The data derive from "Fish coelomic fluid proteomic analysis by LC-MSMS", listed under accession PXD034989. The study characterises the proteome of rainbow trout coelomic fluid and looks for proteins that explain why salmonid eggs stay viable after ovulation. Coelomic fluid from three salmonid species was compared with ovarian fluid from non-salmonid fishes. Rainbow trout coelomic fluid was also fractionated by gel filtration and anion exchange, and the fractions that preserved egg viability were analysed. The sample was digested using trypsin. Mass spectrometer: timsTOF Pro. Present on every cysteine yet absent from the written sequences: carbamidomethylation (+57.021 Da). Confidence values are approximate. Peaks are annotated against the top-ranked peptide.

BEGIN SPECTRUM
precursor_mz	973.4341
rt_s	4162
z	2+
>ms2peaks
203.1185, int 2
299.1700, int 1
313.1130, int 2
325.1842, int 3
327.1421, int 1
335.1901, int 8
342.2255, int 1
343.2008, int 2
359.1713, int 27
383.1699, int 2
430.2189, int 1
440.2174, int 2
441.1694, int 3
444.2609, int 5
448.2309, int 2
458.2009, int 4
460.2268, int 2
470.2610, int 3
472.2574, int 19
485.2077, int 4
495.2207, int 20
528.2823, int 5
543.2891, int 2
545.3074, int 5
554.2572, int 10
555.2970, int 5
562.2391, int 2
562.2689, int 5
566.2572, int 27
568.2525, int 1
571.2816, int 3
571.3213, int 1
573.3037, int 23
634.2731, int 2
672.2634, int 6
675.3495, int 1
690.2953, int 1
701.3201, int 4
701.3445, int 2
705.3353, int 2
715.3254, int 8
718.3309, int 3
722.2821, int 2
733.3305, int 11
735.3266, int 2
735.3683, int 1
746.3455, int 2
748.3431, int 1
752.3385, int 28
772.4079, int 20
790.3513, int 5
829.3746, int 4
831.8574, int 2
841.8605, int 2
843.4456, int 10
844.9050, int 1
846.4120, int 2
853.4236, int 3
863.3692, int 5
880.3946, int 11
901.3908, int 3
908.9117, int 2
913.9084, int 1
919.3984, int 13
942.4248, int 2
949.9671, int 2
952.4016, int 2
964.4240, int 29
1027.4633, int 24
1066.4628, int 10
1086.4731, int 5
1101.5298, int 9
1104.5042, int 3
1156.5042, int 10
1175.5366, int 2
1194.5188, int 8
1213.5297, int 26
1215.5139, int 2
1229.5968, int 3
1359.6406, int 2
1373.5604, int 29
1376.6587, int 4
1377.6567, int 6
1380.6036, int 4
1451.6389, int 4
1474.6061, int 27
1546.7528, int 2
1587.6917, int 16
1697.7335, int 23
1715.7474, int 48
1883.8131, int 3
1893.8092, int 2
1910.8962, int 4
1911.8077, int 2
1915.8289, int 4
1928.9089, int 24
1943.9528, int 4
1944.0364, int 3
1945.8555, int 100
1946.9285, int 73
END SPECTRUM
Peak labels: {"203.12": "a2", "335.19": "y3", "359.17": "b3", "444.26": "a4", "472.26": "b4", "495.22": "y4", "545.31": "a5", "555.30": "b5-H2O", "566.26": "y5", "573.30": "b5", "705.34": "a6", "715.33": "b6-H2O", "733.33": "b6", "752.34": "y6", "790.35": "b7", "863.37": "y7-NH3", "880.39": "y7", "901.39": "b8-H2O", "919.40": "b8", "964.42": "parent-H2O^2+", "1027.46": "y8", "1066.46": "b9", "1156.50": "y9", "1194.52": "b10", "1213.53": "y10", "1373.56": "y11", "1380.60": "b11", "1451.64": "b12", "1474.61": "y12", "1587.69": "y13", "1697.73": "y14-H2O", "1715.75": "y14", "1945.86": "parent"}
Candidates:
#1 MVQLTCGEFQWACTSK: 99%
Elemental formula: C83H128N22O26S3
Monoisotopic mass: 1944.8532 Da
Precursor mass error: +0.2 ppm
Share of listed intensity explained: 66%
Bonds covered: 12 of 15
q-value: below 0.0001
From protein: Low-density lipoprotein receptor-related protein 2-like (LOC115199868, A0A673X529)
Measured neutral mass: 1944.854 Da
Order not fixed by the main ion series: M1-V2, T14-K16
Further peaks fit a co-eluting peptide: QNSAGIFQEEAPINSWR [z=2] - y3 448.23, b5 458.20, y4 562.27, b6 571.28, y5 675.35, y6 772.41, y7 843.45, b8 846.41, y9 1101.53, y11 1376.66, y13 1546.75